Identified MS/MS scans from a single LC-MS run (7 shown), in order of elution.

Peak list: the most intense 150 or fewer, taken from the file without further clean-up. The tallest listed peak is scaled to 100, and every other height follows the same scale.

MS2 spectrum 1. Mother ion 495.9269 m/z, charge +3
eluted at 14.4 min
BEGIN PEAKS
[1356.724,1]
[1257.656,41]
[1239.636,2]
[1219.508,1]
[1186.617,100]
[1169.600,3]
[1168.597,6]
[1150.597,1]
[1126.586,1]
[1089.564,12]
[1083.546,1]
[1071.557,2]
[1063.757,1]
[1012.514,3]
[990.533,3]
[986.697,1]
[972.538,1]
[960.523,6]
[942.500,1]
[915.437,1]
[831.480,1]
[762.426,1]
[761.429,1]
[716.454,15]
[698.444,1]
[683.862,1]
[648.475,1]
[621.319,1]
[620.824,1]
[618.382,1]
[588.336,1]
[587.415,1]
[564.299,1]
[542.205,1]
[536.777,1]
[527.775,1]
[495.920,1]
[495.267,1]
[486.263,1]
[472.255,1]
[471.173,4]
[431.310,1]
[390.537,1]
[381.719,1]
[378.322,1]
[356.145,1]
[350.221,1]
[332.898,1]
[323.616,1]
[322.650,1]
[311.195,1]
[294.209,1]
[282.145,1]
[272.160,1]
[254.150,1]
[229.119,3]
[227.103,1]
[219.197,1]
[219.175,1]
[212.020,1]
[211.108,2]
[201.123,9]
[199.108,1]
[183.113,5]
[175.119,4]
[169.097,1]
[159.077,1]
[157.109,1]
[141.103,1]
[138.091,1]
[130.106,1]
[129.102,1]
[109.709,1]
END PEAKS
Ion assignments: 175.119 is y1 +R; 431.310 is y3 +KK; 587.415 is y4 +R; 294.209 is y4^2; 716.454 is y5 +E; 831.480 is y6 +D; 960.523 is y7 +E; 1089.564 is y8 +E; 1186.617 is y9 +P; 1257.656 is y10 +A; 1356.724 is y11 +V; 229.119 is b2 +EV; 157.109 is y1-H2O; 698.444 is y5-H2O; 472.255 is y7-NH3^2; 1071.557 is y8-H2O; 536.777 is y8-NH3^2; 1239.636 is y10-H2O; 620.824 is y10-NH3^2; 211.108 is b2-H2O; 282.145 is b3-H2O; 201.123 is a2; 272.160 is a3; 141.103 is internal-AP-CO; 169.097 is internal-AP; 199.108 is internal-PE-CO; 227.103 is internal-PE; 356.145 is internal-PEE; 471.173 is internal-PEED
Best match: EVAPEEDERKKR - firm
Modified residues: none

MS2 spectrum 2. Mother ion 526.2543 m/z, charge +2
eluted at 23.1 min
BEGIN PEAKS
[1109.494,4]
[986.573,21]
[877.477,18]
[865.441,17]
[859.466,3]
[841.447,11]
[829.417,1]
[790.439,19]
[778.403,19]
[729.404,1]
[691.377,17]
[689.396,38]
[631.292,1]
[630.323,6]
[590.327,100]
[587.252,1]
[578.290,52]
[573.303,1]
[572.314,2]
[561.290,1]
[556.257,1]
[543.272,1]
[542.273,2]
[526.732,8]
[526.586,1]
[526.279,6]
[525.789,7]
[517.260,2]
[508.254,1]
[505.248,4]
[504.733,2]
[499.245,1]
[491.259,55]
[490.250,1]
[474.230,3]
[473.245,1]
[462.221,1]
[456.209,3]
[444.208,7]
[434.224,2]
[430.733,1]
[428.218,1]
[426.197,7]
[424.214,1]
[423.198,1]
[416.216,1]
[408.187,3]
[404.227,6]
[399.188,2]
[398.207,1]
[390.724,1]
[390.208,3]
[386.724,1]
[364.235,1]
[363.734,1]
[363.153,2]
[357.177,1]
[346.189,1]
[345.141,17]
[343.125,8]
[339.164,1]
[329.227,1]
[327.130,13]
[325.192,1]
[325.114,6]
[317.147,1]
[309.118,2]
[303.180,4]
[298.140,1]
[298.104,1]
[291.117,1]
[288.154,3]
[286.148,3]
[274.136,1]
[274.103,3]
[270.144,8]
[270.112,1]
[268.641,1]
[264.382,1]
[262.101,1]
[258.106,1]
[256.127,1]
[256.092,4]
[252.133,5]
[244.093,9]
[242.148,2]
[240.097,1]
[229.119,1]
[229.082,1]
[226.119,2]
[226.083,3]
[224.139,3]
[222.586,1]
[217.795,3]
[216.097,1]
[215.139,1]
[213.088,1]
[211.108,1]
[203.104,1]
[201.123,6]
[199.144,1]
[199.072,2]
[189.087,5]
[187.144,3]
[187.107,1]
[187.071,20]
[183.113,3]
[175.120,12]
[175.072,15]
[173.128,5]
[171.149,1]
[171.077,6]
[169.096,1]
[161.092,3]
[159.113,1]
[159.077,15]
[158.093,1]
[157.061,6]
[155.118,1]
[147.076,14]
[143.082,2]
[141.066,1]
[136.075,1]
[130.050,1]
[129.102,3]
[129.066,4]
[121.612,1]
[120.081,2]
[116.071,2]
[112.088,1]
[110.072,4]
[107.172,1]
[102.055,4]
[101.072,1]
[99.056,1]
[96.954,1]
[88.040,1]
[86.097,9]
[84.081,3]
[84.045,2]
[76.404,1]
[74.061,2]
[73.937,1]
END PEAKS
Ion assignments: 175.120 is y1 +R; 303.180 is y2 +Q; 390.208 is y3 +S; 491.259 is y4 +T; 578.290 is y5 +S; 691.377 is y6 +I; 346.189 is y6^2; 778.403 is y7 +S; 865.441 is y8 +S; 187.071 is b2 +DA; 274.103 is b3 +S; 158.093 is y1-NH3; 286.148 is y2-NH3; 473.245 is y4-H2O; 474.230 is y4-NH3; 424.214 is y8-H2O^2; 256.092 is b3-H2O; 343.125 is b4-H2O; 456.209 is b5-H2O; 88.040 is a1; 159.077 is a2; 517.260 is parent-H2O^2; 270.144 is internal-SSI-H2O; 288.154 is internal-SSI; 317.147 is internal-TSQ; 74.061 is imm. T; 84.045 is imm. Q-NH3; 86.097 is imm. L/I; 101.072 is imm. Q; 112.088 is imm. R-NH3
Best match: DASSISTSQR - firm
Modified residues: none
Probable co-eluting peptide: SSSTVVSTQR (2+, m/z 526.27): 175.072 is b2; 363.153 is b4; 404.227 is y3; 462.221 is b5; 561.290 is b6; 590.327 is y5; 689.396 is y6; 790.439 is y7; 877.477 is y8

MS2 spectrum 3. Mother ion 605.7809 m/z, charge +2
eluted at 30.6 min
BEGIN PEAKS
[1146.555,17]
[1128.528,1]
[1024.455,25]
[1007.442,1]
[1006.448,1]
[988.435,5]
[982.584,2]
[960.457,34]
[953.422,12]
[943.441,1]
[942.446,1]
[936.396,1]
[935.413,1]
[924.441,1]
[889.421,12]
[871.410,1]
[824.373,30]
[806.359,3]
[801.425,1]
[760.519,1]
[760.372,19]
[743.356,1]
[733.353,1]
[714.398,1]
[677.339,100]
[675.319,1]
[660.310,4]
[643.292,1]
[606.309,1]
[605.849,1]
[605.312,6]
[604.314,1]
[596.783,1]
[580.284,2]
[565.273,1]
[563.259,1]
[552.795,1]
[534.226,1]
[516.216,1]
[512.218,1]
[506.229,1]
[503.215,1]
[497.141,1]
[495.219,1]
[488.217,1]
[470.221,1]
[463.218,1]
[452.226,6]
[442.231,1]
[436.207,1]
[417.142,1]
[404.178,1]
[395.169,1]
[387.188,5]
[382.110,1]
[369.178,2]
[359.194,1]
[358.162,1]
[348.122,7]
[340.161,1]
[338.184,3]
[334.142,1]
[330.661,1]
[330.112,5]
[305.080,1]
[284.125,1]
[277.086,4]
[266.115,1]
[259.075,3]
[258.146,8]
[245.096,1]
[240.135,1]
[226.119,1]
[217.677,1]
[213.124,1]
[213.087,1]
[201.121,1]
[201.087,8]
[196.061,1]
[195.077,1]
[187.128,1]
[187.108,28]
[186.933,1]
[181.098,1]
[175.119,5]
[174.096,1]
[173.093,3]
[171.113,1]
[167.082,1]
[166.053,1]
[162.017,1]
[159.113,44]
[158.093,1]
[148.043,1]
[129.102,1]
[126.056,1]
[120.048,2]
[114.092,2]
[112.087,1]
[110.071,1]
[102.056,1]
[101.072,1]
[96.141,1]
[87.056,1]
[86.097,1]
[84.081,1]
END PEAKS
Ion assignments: 175.119 is y1 +R; 338.184 is y2 +Y; 452.226 is y3 +N; 580.284 is y4 +Q; 677.339 is y5 +P; 824.373 is y6 +M(ox); 953.422 is y7 +E; 1024.455 is y8 +A; 187.108 is b2 +SV; 258.146 is b3 +A; 387.188 is b4 +E; 534.226 is b5 +M(ox); 158.093 is y1-NH3; 563.259 is y4-NH3; 660.310 is y5-NH3; 330.661 is y5-NH3^2; 760.372 is y6-CH4SO; 404.178 is y6-NH3^2; 889.421 is y7-CH4SO; 935.413 is y7-H2O; 936.396 is y7-NH3; 960.457 is y8-CH4SO; 1006.448 is y8-H2O; 240.135 is b3-H2O; 369.178 is b4-H2O; 516.216 is b5-H2O; 159.113 is a2; 359.194 is a4; 506.229 is a5; 596.783 is parent-H2O^2; 171.113 is internal-VA; 173.093 is internal-AE-CO; 201.087 is internal-AE; 226.119 is internal-PQ; 245.096 is internal-M(ox)P; 259.075 is internal-EM(ox)-H2O; 277.086 is internal-EM(ox); 330.112 is internal-AEM(ox)-H2O; 340.161 is internal-PQN; 348.122 is internal-AEM(ox); 87.056 is imm. N; 101.072 is imm. Q; 102.056 is imm. E; 112.087 is imm. R-NH3; 174.096 is internal-AE-CO iso1; 1007.442 is y8-H2O iso1
Best match: SVAEM(ox)PQNYR - firm
Modified residues: oxidation on M5

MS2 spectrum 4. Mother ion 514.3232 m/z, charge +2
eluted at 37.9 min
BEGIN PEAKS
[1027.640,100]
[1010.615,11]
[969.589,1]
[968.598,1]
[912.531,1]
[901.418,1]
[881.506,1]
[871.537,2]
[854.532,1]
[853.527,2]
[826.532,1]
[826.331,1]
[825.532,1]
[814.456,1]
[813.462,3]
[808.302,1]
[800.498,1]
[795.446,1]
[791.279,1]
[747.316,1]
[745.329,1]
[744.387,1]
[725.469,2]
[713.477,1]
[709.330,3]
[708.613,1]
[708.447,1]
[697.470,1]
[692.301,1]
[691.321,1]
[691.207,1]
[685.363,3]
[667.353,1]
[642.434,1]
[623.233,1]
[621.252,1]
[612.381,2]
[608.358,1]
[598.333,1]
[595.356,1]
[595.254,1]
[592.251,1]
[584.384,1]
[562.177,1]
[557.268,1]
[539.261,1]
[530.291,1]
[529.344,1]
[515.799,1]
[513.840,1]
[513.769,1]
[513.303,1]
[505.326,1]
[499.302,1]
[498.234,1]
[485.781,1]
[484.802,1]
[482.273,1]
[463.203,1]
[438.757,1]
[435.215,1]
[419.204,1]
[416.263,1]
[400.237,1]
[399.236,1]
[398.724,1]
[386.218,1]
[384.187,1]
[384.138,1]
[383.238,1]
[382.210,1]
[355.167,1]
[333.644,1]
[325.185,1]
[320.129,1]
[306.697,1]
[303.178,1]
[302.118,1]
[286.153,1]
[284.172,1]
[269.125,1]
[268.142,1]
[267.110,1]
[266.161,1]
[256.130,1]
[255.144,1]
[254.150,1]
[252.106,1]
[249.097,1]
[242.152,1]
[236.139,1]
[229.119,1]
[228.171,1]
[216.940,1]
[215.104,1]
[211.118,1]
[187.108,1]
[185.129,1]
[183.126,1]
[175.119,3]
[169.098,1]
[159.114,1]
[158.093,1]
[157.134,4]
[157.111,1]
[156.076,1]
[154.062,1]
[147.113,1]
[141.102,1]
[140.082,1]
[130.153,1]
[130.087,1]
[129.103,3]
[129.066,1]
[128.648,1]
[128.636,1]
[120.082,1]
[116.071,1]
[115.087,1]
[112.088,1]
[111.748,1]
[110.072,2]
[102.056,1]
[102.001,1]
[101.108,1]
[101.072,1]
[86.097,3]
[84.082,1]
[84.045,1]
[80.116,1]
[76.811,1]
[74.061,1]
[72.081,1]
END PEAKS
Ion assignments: 175.119 is y1 +R; 303.178 is y2 +Q; 416.263 is y3 +I; 529.344 is y4 +I; 642.434 is y5 +I; 800.498 is y7 +SA; 871.537 is y8 +A; 386.218 is b4; 499.302 is b5 +I; 612.381 is b6 +I; 306.697 is b6^2; 725.469 is b7 +I; 853.527 is b8 +Q; 158.093 is y1-NH3; 286.153 is y2-NH3; 399.236 is y3-NH3; 211.118 is b2-NH3; 482.273 is b5-NH3; 595.356 is b6-NH3; 708.447 is b7-NH3; 697.470 is a7; 825.532 is a8; 1027.640 is parent; 84.045 is imm. Q-NH3; 86.097 is imm. L/I; 101.072 is imm. Q; 112.088 is imm. R-NH3; 400.237 is y3-NH3 iso1; 826.532 is a8 iso1; 854.532 is b8 iso1
Best match: RASAIIIQR - good
Modified residues: none

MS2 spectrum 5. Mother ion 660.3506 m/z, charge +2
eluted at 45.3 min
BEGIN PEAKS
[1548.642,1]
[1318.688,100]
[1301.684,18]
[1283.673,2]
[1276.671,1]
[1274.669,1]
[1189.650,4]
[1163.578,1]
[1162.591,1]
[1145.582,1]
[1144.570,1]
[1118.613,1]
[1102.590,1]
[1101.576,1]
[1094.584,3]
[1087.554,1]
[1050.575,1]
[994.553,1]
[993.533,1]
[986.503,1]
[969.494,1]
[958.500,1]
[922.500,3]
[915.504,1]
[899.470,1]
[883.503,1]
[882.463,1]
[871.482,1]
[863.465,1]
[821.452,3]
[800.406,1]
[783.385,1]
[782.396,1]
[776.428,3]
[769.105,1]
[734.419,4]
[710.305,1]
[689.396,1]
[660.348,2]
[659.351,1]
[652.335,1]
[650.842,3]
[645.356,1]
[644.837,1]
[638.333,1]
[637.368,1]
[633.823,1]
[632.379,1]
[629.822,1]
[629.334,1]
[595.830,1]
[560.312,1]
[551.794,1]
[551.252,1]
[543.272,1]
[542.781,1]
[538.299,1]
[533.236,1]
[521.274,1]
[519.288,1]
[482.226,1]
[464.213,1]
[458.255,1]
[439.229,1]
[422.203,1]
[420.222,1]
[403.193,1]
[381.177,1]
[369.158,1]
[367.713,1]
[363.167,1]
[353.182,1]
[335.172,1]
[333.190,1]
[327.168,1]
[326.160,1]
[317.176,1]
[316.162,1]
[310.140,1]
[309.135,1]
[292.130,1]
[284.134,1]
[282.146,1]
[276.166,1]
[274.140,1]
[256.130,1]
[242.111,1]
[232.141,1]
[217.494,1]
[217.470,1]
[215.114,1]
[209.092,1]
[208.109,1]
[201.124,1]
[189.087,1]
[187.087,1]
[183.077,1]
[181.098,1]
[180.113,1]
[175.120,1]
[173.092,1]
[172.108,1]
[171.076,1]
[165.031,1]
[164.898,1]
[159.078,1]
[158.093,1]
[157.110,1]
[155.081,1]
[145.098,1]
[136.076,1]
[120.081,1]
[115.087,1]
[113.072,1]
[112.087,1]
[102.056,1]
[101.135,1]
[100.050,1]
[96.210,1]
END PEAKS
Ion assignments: 175.120 is y1 +R; 276.166 is y2 +T; 439.229 is y3 +Y; 538.299 is y4 +V; 637.368 is y5 +V; 734.419 is y6 +P; 367.713 is y6^2; 821.452 is y7 +S; 922.500 is y8 +T; 993.533 is y9 +A; 1094.584 is y10 +T; 327.168 is b3 +QPT; 157.110 is y1-H2O; 158.093 is y1-NH3; 422.203 is y3-NH3; 521.274 is y4-NH3; 208.109 is b2-H2O; 209.092 is b2-NH3; 310.140 is b3-NH3; 381.177 is b4-NH3; 482.226 is b5-NH3; 863.465 is b9-H2O; 660.348 is parent^2; 112.087 is imm. R-NH3; 136.076 is imm. Y
Best match: QPTATSPVVYTR - good
Modified residues: none
Probable co-eluting peptide: EAWRSGLVSTGR (2+, m/z 659.85): 232.141 is y2; 333.190 is y3; 420.222 is y4; 519.288 is y5; 689.396 is y7; 776.428 is y8; 800.406 is b7; 899.470 is b8; 986.503 is b9; 1087.554 is b10; 1118.613 is y10; 1144.570 is b11; 1189.650 is y11

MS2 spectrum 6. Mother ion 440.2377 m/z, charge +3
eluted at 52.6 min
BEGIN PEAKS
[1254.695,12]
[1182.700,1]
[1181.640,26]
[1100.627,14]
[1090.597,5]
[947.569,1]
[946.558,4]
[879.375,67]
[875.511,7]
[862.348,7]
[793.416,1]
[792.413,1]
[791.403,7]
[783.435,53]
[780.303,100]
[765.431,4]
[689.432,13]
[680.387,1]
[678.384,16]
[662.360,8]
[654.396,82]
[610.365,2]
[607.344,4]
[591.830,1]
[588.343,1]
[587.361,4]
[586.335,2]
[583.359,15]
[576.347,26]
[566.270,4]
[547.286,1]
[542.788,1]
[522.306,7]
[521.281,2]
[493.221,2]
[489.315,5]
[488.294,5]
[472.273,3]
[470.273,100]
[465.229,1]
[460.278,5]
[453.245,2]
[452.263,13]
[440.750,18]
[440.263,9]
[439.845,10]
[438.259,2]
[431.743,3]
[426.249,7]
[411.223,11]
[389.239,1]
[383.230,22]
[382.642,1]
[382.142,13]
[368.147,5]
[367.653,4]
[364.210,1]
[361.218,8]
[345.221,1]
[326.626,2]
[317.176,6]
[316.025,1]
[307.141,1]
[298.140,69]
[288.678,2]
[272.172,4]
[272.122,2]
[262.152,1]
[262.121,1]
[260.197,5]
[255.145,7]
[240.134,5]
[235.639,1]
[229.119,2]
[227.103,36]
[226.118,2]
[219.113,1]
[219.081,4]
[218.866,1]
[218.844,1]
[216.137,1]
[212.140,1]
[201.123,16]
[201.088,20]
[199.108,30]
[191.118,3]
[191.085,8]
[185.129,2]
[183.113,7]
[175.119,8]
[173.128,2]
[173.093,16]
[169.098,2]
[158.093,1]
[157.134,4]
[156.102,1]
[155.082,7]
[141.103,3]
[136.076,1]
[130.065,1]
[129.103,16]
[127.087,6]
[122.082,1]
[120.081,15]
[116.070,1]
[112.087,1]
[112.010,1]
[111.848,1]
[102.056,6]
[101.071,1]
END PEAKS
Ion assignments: 175.119 is y1 +R; 262.152 is y2 +S; 361.218 is y3 +V; 489.315 is y4 +K; 576.347 is y5 +S; 288.678 is y5^2; 689.432 is y6 +I; 345.221 is y6^2; 875.511 is y7 +W; 438.259 is y7^2; 946.558 is y8 +A; 522.306 is y9^2 +P; 1100.627 is y10 +G; 586.335 is y11^2 +A; 219.081 is b2 +M(ox)A; 158.093 is y1-NH3; 155.082 is b2-CH4SO; 566.270 is b6-CH4SO; 191.085 is a2; 112.087 is imm. R-NH3; 947.569 is y8 iso1
Best match: M(ox)AGPAWISKVSR - good
Modified residues: oxidation on M1

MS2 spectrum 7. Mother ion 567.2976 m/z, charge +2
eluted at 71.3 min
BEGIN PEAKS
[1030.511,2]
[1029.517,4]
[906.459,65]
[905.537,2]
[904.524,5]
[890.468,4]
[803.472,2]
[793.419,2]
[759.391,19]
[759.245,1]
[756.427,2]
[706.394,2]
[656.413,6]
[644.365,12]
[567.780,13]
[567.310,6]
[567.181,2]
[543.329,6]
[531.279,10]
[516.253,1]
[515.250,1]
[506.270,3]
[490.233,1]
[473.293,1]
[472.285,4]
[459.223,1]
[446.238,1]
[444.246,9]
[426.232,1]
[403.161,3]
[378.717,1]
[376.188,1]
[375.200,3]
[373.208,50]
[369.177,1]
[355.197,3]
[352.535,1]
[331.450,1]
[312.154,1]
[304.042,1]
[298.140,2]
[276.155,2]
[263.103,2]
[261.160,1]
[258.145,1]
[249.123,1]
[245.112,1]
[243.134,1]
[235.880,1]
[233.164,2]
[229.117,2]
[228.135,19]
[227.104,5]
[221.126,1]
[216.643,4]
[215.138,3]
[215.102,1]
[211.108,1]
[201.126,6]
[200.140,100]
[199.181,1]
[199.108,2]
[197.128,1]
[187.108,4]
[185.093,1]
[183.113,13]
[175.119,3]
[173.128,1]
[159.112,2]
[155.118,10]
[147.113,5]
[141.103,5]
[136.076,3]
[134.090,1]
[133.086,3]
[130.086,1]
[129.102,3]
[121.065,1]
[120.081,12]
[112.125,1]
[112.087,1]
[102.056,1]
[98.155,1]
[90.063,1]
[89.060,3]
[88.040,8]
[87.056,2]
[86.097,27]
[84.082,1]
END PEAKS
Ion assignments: 147.113 is y1 +K; 276.155 is y2 +E; 373.208 is y3 +P; 444.246 is y4 +A; 531.279 is y5 +S; 644.365 is y6 +L; 759.391 is y7 +D; 906.459 is y8 +F; 228.135 is b2 +NI; 375.200 is b3 +F; 490.233 is b4 +D; 129.102 is y1-H2O; 130.086 is y1-NH3; 258.145 is y2-H2O; 355.197 is y3-H2O; 426.232 is y4-H2O; 211.108 is b2-NH3; 87.056 is a1; 200.140 is a2; 173.128 is internal-LS-CO; 183.113 is internal-LS-H2O; 199.108 is internal-PE-CO; 201.126 is internal-LS; 227.104 is internal-PE; 229.117 is internal-DL; 233.164 is internal-IF-CO; 261.160 is internal-IF; 263.103 is internal-FD; 298.140 is internal-APE; 376.188 is internal-IFD; 84.082 is imm. K-NH3; 86.097 is imm. L/I; 88.040 is imm. D; 102.056 is imm. E; 120.081 is imm. F
Best match: NIFDLSAPEK - firm
Modified residues: none

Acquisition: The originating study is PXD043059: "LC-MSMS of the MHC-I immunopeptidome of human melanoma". Taxonomy: Homo sapiens. A protease was not used on the sample before the peptides were measured. The instrument used was orbitrap.